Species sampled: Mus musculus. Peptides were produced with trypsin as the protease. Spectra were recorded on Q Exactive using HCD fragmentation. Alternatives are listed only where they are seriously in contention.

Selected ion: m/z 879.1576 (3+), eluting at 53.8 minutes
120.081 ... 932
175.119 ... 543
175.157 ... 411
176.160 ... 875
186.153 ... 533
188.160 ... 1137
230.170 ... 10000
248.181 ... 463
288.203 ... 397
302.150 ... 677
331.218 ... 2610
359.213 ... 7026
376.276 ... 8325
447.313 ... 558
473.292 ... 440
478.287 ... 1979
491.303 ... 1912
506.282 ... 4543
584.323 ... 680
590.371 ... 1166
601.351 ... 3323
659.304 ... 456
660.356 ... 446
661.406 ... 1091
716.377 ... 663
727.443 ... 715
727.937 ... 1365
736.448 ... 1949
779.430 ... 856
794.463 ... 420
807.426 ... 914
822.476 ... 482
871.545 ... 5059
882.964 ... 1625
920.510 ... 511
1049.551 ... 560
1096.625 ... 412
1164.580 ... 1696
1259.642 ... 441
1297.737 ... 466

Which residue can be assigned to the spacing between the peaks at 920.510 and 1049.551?
They sit 129.041 apart, and that matches glutamate (E) (residue mass 129.043).

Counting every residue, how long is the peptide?
Residue count: 17.

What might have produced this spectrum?
1. (tmt)-EFPGFLEN(deam)QK(tmt)DPLAVDK(tmt) (confidence 99%)

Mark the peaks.
ion	m/z
immonium F	120.081
cleaved tag	230.170
int FPG	302.150
a1	331.218
b1	359.213
y1	376.276
y2-H2O	473.292
a2	478.287
y2	491.303
b2	506.282
y3	590.371
int N(deam)QK(tmt)	601.351
int PGFLEN(deam)	659.304
b4	660.356
y4	661.406
int N(deam)QK(tmt)D	716.377
y9-H2O(2+)	727.443
y9-NH3(2+)	727.937
y9(2+)	736.448
a5	779.430
b5	807.426
y6	871.545
b11(2+)	882.964
b6	920.510
b7	1049.551
b8	1164.580